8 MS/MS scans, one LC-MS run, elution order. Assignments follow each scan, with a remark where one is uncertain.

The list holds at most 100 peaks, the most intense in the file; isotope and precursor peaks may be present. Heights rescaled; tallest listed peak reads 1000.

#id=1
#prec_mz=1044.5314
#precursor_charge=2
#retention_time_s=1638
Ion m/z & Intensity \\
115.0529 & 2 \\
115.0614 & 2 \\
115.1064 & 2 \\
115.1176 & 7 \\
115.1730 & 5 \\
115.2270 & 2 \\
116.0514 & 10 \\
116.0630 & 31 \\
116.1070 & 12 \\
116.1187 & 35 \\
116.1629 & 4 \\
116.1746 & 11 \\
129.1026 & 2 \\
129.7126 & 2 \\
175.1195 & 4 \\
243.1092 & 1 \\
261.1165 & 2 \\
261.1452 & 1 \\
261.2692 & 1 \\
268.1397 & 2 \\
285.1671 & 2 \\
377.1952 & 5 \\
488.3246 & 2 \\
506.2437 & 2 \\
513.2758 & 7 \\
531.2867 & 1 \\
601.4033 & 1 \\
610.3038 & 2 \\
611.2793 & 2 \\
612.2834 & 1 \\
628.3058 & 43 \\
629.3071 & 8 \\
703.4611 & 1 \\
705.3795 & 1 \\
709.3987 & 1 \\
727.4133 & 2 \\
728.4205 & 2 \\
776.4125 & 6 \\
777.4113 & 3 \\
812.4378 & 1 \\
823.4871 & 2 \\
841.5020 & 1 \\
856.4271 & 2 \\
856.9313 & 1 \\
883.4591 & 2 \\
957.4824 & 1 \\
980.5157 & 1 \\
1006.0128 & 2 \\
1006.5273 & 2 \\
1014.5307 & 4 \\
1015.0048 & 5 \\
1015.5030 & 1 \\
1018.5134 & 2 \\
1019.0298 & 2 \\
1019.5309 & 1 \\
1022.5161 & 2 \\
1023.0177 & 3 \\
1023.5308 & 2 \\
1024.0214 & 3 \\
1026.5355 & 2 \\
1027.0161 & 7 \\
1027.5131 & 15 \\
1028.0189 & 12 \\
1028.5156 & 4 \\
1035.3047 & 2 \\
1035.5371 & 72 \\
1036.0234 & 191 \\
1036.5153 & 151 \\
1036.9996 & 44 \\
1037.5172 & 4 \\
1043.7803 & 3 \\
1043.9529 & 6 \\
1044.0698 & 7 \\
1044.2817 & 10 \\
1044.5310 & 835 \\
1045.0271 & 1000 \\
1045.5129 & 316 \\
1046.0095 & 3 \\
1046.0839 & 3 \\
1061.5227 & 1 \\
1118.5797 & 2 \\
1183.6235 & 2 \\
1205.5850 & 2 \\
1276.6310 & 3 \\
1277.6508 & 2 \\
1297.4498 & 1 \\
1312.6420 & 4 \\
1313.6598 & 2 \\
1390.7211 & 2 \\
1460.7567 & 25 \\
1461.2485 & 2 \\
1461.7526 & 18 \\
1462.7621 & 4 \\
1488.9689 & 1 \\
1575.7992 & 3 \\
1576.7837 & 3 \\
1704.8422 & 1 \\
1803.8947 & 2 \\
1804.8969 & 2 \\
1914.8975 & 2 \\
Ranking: {"QRVEDALASGGVEAAKEVCR": "90%"}
Observed mass: 2087.048 Da
Ion assignments:
175.12 → y1
268.14 → b2-NH3
285.17 → b2
377.20 → y3
506.24 → y4
513.28 → b4
610.30 → b5-H2O
611.28 → b5-NH3
612.28 → b5-NH3 M+1
628.31 → b5
629.31 → b5 M+1
705.38 → y6
776.41 → y7
777.41 → y7 M+1
812.44 → b7
856.43 → b17++
856.93 → b17++ M+1
883.46 → b8
957.48 → b19++
980.52 → y19++
1027.51 → b10
1028.52 → b10 M+1
1035.54 → parent-H2O++
1036.02 → parent-NH3++
1044.53 → parent++
1045.03 → parent++ M+1
1061.52 → y10
1118.58 → y11
1183.62 → b12
1205.59 → y12
1276.63 → y13
1312.64 → b13
1460.76 → y15
1461.75 → y15 M+1
1462.76 → y15 M+2
1575.80 → y16
1704.84 → y17
1803.89 → y18
1804.90 → y18 M+1

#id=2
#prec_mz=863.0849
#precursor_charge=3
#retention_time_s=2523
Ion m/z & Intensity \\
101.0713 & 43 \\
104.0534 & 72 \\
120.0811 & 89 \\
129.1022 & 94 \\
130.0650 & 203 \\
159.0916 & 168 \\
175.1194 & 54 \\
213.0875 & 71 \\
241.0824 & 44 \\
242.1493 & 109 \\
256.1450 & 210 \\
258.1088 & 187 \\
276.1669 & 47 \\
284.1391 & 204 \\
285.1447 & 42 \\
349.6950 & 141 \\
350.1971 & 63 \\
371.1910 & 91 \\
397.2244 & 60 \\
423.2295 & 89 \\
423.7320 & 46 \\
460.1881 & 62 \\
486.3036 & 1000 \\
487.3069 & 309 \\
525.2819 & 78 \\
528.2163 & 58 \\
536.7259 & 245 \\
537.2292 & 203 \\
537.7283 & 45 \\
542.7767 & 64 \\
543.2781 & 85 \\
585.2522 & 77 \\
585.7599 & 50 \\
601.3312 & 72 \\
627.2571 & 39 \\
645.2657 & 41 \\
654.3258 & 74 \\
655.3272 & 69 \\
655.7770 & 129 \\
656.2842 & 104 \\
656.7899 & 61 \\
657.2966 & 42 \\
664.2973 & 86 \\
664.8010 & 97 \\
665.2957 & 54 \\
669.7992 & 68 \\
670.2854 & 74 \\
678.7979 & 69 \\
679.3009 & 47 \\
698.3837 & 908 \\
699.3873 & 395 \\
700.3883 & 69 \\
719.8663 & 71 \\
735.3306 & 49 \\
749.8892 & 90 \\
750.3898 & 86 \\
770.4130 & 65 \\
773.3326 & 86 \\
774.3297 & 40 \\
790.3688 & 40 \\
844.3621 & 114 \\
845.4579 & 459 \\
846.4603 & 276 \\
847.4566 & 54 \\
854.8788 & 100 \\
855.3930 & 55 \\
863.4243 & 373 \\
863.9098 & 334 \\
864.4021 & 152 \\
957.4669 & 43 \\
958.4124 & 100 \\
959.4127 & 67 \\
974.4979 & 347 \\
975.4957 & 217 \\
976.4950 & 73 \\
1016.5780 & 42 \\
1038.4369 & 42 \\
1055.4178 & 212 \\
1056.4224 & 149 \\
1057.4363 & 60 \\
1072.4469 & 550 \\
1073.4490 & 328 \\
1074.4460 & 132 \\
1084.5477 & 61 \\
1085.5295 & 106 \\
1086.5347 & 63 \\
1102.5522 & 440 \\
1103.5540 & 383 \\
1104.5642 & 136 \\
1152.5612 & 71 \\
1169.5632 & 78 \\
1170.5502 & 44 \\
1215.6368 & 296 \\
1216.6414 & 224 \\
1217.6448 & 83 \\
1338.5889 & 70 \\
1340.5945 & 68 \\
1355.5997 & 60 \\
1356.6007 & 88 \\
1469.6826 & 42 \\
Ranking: {"VGMGDGQQANNPW(+15.99)LQEFPDPITR via the M+1 peak": "90%"}
Observed mass: 2586.233 Da (M+1 peak)
Ion assignments:
101.07 → Q immonium
104.05 → M immonium
120.08 → F immonium
129.10 → a2
159.09 → W immonium
175.12 → y1
213.09 → PD internal
242.15 → LQ internal
258.11 → QE internal
276.17 → y2
349.70 → y6++
350.20 → y6++ M+1
371.19 → LQE internal
423.23 → y7++
423.73 → y7++ M+1
460.19 → b5
486.30 → y4
487.31 → y4 M+1
528.22 → NNPW(+15.99) internal
542.78 → y9-H2O++
543.28 → y9-H2O++ M+1
601.33 → y5
627.26 → b7-H2O
645.27 → b7
698.38 → y6
699.39 → y6 M+1
700.39 → y6 M+2
773.33 → b8
774.33 → b8 M+1
844.36 → b9
845.46 → y7
846.46 → y7 M+1
847.46 → y7 M+2
957.47 → y8-NH3
958.41 → b10
959.41 → b10 M+1
974.50 → y8
975.50 → y8 M+1
976.50 → y8 M+2
1055.42 → b11-NH3
1056.42 → b11-NH3 M+1
1072.45 → b11
1073.45 → b11 M+1
1074.45 → b11 M+2
1084.55 → y9-H2O
1085.53 → y9-NH3
1086.53 → y9-NH3 M+1
1102.55 → y9
1103.55 → y9 M+1
1104.56 → y9 M+2
1215.64 → y10
1216.64 → y10 M+1
1217.64 → y10 M+2

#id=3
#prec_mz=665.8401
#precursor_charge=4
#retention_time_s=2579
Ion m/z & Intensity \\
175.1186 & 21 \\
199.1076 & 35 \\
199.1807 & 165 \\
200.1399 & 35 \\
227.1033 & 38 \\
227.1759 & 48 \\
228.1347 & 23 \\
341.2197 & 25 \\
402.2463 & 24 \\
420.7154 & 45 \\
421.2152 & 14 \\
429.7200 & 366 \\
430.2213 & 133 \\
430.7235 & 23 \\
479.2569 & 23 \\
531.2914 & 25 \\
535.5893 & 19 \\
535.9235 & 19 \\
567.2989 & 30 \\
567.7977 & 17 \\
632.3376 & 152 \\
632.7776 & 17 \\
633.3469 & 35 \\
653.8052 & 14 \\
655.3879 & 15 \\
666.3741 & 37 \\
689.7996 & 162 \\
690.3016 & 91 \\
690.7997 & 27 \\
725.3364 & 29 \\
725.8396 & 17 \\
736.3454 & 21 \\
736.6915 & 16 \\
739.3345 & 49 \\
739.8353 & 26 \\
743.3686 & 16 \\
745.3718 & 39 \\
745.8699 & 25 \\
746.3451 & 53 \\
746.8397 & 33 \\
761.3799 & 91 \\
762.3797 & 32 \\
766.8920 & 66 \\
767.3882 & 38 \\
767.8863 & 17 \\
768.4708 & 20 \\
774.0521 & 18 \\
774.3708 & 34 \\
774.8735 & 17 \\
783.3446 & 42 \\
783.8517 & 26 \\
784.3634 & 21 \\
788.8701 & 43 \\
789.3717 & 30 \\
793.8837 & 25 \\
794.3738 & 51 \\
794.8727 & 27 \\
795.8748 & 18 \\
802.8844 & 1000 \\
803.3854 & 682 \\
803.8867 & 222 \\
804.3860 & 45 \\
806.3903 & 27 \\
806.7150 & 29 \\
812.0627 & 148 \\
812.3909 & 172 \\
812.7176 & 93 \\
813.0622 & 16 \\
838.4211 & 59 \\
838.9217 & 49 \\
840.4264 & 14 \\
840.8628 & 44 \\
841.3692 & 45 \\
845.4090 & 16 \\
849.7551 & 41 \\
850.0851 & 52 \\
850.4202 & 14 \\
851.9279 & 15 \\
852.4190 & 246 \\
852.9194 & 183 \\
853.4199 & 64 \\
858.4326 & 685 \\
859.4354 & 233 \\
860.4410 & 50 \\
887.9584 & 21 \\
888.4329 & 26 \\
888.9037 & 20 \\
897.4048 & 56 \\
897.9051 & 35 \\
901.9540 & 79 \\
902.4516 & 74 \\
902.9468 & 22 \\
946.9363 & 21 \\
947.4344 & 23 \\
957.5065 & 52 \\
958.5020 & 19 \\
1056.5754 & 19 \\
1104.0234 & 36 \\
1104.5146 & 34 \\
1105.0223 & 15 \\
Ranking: {"IINLSNLVIDGAGGNDVVPETENLR, carrying a potassium ion in place of a proton (+37.956 Da) at an undetermined site": "90%"}
Observed mass: 2659.331 Da
Ion assignments:
175.12 → y1
199.11 → PE-CO internal
199.18 → a2
200.14 → IN-CO internal
227.10 → PE internal
227.18 → b2
228.13 → IN internal
341.22 → b3
402.25 → y3
420.72 → y7-H2O++
421.22 → y7-H2O++ M+1
429.72 → y7++
430.22 → y7++ M+1
430.72 → y7++ M+2
479.26 → y8++
531.29 → y4
632.34 → y5
633.35 → y5 M+1
655.39 → b6
743.37 → y6-H2O
761.38 → y6
762.38 → y6 M+1
768.47 → b7
783.34 → y15++
783.85 → y15++ M+1
840.43 → y7-H2O
840.86 → y16++
841.37 → y16++ M+1
858.43 → y7
859.44 → y7 M+1
860.44 → y7 M+2
888.90 → y17-NH3++
897.40 → y17++
897.91 → y17++ M+1
946.94 → y18++
947.43 → y18++ M+1
957.51 → y8
958.50 → y8 M+1
1056.58 → y9
1104.02 → y21++

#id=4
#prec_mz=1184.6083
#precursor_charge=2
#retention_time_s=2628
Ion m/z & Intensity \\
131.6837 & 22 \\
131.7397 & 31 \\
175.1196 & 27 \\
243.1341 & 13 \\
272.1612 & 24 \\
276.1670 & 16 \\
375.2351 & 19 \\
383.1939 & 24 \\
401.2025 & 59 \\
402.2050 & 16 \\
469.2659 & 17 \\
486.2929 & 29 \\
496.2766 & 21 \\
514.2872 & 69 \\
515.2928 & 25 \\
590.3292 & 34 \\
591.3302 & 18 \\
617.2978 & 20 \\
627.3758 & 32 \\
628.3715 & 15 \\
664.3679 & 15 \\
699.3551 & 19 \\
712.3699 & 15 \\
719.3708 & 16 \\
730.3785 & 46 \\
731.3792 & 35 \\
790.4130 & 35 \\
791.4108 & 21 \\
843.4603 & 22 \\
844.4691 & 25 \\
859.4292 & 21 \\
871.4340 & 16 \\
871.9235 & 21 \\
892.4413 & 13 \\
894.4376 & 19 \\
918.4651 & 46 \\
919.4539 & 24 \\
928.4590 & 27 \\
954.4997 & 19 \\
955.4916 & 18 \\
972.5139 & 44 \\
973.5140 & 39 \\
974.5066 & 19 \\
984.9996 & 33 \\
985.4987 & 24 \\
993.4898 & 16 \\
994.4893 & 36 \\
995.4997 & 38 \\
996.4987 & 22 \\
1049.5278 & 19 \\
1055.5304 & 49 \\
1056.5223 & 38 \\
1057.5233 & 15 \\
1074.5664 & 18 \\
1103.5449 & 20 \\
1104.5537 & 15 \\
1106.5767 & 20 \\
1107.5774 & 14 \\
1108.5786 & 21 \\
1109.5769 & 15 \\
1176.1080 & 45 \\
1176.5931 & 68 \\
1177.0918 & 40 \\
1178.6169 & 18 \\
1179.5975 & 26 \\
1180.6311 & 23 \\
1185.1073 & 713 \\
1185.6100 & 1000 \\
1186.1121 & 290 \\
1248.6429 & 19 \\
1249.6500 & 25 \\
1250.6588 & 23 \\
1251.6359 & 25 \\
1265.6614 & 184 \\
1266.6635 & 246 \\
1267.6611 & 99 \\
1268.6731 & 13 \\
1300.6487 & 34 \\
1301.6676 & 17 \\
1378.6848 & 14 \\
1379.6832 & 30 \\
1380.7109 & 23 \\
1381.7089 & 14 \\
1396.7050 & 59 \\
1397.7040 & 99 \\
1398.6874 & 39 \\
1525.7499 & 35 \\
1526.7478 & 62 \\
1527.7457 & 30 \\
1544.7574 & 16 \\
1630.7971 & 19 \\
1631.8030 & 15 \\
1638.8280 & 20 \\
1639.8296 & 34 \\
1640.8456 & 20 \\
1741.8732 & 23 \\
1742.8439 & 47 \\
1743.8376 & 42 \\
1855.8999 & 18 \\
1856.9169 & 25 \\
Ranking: {"TGLELLCLEMPIHQAESQVTR": "90%"}
Observed mass: 2367.202 Da
Ion assignments:
175.12 → y1
243.13 → LE internal
272.16 → b3
276.17 → y2
375.24 → y3
383.19 → b4-H2O
401.20 → b4
402.21 → b4 M+1
486.29 → a5
496.28 → b5-H2O
514.29 → b5
515.29 → b5 M+1
590.33 → y5
591.33 → y5 M+1
627.38 → b6
712.37 → b7-H2O
719.37 → y6
730.38 → b7
731.38 → b7 M+1
790.41 → y7
791.41 → y7 M+1
843.46 → b8
871.43 → y15++
918.47 → y8
919.45 → y16-NH3++
954.50 → b9-H2O
972.51 → b9
973.51 → b9 M+1
1055.53 → y9
1103.54 → b10
1104.55 → b10 M+1
1176.11 → parent-NH3++
1248.64 → y11-NH3
1249.65 → y11-NH3 M+1
1250.66 → y11-NH3 M+2
1265.66 → y11
1266.66 → y11 M+1
1267.66 → y11 M+2
1268.67 → y11 M+3
1378.68 → y12-H2O
1379.68 → y12-NH3
1396.71 → y12
1397.70 → y12 M+1
1525.75 → y13
1526.75 → y13 M+1
1527.75 → y13 M+2
1638.83 → y14
1639.83 → y14 M+1
1640.85 → y14 M+2

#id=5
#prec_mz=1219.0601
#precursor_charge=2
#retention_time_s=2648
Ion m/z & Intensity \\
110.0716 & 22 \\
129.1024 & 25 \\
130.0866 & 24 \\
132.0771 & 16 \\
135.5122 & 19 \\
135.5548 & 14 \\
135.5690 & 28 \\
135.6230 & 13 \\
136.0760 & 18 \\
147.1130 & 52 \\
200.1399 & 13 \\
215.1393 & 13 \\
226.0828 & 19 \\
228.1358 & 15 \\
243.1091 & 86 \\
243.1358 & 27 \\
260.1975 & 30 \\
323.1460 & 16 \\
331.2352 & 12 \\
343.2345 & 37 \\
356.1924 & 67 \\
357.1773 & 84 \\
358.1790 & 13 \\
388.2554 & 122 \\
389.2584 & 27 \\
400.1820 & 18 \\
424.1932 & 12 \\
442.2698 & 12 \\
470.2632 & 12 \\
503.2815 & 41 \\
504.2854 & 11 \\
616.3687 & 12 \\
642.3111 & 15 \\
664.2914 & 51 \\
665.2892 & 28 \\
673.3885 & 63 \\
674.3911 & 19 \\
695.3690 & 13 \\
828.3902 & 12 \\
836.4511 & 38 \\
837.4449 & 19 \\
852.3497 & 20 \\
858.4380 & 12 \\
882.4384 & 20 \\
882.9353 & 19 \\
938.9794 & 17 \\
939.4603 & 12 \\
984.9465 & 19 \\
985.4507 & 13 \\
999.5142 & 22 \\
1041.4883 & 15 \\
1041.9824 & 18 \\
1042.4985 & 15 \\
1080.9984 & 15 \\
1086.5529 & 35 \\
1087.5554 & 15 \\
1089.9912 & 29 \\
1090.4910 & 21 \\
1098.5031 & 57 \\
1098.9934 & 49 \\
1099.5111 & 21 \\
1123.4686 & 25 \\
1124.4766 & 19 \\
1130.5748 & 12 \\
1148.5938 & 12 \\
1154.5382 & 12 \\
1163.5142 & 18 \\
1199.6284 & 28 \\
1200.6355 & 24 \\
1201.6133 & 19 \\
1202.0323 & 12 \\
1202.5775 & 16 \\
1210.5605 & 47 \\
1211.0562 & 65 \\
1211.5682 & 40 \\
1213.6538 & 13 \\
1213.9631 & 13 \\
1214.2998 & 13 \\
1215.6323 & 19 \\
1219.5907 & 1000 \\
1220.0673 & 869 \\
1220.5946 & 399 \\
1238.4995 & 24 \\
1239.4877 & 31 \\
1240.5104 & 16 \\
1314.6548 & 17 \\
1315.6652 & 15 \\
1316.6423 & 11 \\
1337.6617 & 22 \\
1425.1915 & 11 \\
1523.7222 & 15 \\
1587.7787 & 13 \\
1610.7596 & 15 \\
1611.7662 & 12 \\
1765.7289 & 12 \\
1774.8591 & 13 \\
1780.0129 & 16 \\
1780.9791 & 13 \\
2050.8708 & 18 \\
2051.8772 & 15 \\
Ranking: {"IENLGDWSADDLSYYGLDGAIK, carrying a sodium ion in place of a proton (+21.982 Da) at an undetermined site": "90%"}
Observed mass: 2436.106 Da
Ion assignments:
129.10 → y1-H2O
130.09 → y1-NH3
136.08 → Y immonium
147.11 → y1
215.14 → a2
243.14 → b2
260.20 → y2
331.24 → y3
357.18 → b3
358.18 → b3 M+1
388.26 → y4
389.26 → y4 M+1
442.27 → a4
470.26 → b4
503.28 → y5
504.29 → y5 M+1
616.37 → y6
664.29 → b6
665.29 → b6 M+1
673.39 → y7
674.39 → y7 M+1
836.45 → y8
999.51 → y9
1086.55 → y10
1087.56 → y10 M+1
1123.47 → b10
1124.48 → b10 M+1
1199.63 → y11
1200.64 → y11 M+1
1210.56 → parent-NH3++
1211.06 → parent-NH3++ M+1
1211.57 → parent-NH3++ M+2
1238.50 → b11
1314.65 → y12
1315.67 → y12 M+1

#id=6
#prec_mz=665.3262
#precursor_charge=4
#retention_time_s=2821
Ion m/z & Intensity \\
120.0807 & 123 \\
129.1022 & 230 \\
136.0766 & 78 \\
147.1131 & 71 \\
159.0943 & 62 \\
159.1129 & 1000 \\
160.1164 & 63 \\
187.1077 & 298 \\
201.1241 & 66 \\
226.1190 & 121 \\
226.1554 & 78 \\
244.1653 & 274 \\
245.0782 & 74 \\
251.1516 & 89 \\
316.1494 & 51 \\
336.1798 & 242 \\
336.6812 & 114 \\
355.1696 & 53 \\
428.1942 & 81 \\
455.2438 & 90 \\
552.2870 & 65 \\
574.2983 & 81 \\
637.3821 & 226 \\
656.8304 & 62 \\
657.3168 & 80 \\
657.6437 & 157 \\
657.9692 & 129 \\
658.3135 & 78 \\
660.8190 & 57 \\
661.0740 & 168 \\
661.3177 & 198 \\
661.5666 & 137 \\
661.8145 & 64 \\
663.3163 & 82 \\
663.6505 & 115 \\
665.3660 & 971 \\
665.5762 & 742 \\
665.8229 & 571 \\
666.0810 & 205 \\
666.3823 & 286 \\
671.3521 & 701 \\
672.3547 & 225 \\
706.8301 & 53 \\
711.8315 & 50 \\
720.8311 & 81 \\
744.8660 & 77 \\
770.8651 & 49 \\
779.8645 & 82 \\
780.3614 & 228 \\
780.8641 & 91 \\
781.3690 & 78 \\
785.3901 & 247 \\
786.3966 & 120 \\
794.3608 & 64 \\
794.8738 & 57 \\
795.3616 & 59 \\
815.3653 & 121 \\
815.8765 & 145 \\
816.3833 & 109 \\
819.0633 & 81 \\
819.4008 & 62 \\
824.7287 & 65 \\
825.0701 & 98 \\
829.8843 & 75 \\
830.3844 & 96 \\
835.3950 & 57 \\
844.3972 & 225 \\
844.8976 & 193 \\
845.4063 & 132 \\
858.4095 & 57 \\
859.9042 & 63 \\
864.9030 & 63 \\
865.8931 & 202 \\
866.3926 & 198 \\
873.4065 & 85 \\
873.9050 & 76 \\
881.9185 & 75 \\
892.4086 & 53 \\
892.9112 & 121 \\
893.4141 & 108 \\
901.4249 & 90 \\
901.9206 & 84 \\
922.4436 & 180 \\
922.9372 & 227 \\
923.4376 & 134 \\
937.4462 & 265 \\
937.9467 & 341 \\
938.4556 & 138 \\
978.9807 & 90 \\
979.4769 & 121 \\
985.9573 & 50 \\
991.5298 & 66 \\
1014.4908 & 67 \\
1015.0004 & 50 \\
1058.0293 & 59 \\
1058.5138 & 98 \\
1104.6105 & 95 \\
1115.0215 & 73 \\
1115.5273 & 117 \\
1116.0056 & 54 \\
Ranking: no confident match
Observed mass: 2657.276 Da

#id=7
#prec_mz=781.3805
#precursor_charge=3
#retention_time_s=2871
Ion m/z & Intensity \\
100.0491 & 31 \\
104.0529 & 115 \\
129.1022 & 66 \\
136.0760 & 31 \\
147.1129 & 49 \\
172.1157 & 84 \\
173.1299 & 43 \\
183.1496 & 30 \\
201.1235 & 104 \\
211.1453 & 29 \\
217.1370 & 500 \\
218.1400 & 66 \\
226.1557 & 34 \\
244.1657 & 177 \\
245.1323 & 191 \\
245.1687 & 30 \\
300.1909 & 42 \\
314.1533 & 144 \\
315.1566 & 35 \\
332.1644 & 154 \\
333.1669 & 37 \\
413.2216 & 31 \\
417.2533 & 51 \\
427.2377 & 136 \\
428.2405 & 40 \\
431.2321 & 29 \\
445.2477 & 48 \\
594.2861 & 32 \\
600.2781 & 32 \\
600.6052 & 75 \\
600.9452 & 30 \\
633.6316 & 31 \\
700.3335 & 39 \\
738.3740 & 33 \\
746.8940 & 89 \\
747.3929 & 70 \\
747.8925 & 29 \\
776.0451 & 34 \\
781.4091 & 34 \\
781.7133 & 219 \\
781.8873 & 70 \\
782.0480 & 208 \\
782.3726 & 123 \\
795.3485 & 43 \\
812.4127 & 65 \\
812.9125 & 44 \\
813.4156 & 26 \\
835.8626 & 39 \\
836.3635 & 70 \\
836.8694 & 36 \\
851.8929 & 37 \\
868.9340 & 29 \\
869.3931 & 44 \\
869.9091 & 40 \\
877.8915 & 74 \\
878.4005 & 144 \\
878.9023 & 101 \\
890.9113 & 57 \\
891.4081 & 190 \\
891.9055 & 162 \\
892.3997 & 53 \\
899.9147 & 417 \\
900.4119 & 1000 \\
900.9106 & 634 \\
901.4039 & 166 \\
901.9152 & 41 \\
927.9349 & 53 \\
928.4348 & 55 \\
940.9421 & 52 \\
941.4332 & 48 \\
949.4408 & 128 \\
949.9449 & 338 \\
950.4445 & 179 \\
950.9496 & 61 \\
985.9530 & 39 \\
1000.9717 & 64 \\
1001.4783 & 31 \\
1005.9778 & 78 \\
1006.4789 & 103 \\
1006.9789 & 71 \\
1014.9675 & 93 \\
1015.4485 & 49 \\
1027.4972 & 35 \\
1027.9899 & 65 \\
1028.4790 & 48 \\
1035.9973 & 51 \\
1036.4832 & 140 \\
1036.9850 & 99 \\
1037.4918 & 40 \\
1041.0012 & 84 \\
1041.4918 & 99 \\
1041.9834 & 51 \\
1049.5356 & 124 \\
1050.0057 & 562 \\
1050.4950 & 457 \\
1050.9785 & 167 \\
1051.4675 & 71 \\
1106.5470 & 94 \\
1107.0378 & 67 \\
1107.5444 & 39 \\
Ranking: {"MLSIVPLMNGGGLFETGAGGSAPK, carrying a calcium ion in place of two protons (+37.947 Da) at an undetermined site": "40%", "none of these": "60%"}
Observed mass: 2341.120 Da
Ion assignments:
104.05 → M immonium
129.10 → y1-H2O
147.11 → y1
217.14 → a2
218.14 → a2 M+1
226.16 → y2-H2O
244.17 → y2
245.13 → b2
245.17 → y2 M+1
300.19 → SIV internal
314.15 → b3-H2O
315.16 → b3-H2O M+1
332.16 → b3
333.17 → b3 M+1
417.25 → a4
427.24 → b4-H2O
428.24 → b4-H2O M+1
445.25 → b4
890.91 → y19-H2O++
891.41 → y19-NH3++
891.91 → y19-NH3++ M+1
892.40 → y19-NH3++ M+2
899.91 → y19++
940.94 → y20-NH3++
949.44 → y20++
1005.98 → y21++
1006.48 → y21++ M+1
1006.98 → y21++ M+2
1041.00 → y22-NH3++

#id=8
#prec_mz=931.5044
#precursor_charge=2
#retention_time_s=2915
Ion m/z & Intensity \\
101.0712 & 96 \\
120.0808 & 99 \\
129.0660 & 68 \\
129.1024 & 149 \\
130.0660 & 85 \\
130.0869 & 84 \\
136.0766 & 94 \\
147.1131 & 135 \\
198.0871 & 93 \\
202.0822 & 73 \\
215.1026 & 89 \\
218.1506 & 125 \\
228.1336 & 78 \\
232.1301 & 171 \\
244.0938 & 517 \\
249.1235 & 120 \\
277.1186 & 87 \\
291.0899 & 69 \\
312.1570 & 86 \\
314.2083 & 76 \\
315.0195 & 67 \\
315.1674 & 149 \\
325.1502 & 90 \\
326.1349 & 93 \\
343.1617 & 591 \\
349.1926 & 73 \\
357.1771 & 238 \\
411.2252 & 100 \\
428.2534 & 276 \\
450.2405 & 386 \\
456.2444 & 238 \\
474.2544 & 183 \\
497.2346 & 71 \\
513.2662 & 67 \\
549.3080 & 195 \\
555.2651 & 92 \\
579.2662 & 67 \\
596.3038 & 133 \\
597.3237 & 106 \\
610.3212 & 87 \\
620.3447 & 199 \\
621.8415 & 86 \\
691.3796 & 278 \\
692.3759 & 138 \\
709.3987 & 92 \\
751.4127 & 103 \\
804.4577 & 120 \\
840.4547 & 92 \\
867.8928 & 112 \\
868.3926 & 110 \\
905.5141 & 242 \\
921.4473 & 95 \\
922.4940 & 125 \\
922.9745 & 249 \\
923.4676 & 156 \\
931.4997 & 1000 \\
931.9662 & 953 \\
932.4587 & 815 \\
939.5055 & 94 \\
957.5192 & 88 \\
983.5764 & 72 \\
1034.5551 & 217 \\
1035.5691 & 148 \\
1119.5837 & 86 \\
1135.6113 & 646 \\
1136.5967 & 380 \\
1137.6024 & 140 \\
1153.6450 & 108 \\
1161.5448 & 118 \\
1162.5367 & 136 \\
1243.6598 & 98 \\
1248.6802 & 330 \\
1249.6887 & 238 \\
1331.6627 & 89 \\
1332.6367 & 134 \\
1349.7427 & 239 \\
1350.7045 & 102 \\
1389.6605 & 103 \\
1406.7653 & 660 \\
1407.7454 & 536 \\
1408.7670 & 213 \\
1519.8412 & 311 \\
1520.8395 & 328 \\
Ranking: {"VN(+0.98)QIGTLTETIAAVTMAK": "95%"}
Observed mass: 1860.994 Da
Ion assignments:
101.07 → Q immonium
129.10 → y1-H2O
130.09 → y1-NH3
147.11 → y1
215.10 → b2
218.15 → y2
244.09 → N(+0.98)Q internal
315.17 → a3
325.15 → b3-H2O
326.13 → b3-NH3
343.16 → b3
349.19 → y3
357.18 → N(+0.98)QI internal
428.25 → a4
450.24 → y4
456.24 → b4
513.27 → b5
549.31 → y5
596.30 → b6-H2O
620.34 → y6
691.38 → y7
709.40 → b7-H2O
751.41 → y15-H2O++
804.46 → y8
905.51 → y9
922.49 → parent-H2O++
922.97 → parent-NH3++
931.50 → parent++
1034.56 → y10
1135.61 → y11
1248.68 → y12
1249.69 → y12 M+1
1349.74 → y13
1406.77 → y14
1519.84 → y15
1520.84 → y15 M+1

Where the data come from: Species in the dataset: Cellulophaga lytica and Pseudosulfitobacter pseudonitzschiae. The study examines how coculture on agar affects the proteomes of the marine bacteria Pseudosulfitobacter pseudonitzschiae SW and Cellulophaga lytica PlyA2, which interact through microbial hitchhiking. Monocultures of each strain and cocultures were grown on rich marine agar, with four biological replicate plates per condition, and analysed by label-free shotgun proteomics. Proteins were proteolysed with trypsin. Fragmentation was carried out by HCD, with Orbitrap Exploris 480 as the instrument.